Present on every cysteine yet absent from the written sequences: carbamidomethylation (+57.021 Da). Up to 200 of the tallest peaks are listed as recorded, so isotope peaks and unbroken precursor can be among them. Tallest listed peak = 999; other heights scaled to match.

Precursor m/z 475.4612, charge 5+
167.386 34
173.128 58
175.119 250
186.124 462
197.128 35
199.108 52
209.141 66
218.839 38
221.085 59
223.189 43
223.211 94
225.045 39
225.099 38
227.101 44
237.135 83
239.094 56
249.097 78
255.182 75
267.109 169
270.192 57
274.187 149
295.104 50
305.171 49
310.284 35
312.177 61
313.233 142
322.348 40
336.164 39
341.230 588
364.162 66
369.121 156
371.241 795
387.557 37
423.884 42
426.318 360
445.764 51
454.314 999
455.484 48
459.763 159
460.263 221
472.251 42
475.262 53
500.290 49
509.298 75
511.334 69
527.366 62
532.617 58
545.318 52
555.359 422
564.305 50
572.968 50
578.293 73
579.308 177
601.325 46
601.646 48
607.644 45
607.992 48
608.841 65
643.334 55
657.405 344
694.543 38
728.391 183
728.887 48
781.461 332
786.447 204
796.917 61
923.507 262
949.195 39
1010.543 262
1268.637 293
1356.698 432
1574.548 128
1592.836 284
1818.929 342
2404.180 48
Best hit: RLALTPEHVAQFSHETGKPVR
Estimated confidence: 99%
Molecular formula: C105H169N33O30; Monoisotopic mass: 2372.2713 Da; Precursor mass error: -0.7 ppm; Organism: Verticillium dahliae; Neutral mass: 2372.270 Da; Residues the ladder does not order: R1-L2, P6-E7, T16-K18
Ion assignments: 175.119: y1 | 274.187: y2 | 371.241: y3 | 186.124: y3(2+) | 657.405: y6 | 786.447: y7 | 923.507: y8 | 1010.543: y9 | 579.308: y10(2+) | 643.334: y11(2+) | 1356.698: y12 | 728.391: y13(2+) | 1592.836: y14 | 796.917: y14(2+) | 1818.929: y16 | 270.192: b2 | 341.230: b3 | 454.314: b4 | 555.359: b5 | 781.461: b7 | 459.763: b8(2+) | 509.298: b9(2+) | 608.841: b11(2+) | 572.968: b15(3+) | 1268.637: y11-NH3 | 500.290: b9-H2O(2+) | 313.233: a3 | 426.318: a4 | 527.366: a5 | 197.128: internal PV | 199.108: internal TP | 209.141: internal HV-CO | 225.099: internal SH | 227.101: internal PE | 237.135: internal HV | 249.097: internal EH-H2O | 267.109: internal EH | 364.162: internal PEH | 728.887: y13(2+) iso1

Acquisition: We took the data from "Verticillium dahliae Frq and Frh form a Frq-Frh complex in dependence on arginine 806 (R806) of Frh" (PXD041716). Species: Verticillium dahliae JR2. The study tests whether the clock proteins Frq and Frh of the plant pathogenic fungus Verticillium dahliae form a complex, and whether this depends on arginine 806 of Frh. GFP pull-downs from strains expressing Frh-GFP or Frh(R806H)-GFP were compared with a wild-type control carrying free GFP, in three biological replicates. Experimental condition: strain: JR2; material: mycelium; medium: simulated xylem medium; time: 2 days; extract: GFP pull-down eluate. Proteins were subjected to digestion with trypsin. Run on Q Exactive HF. Note that fragments of known charge are reported as if singly charged.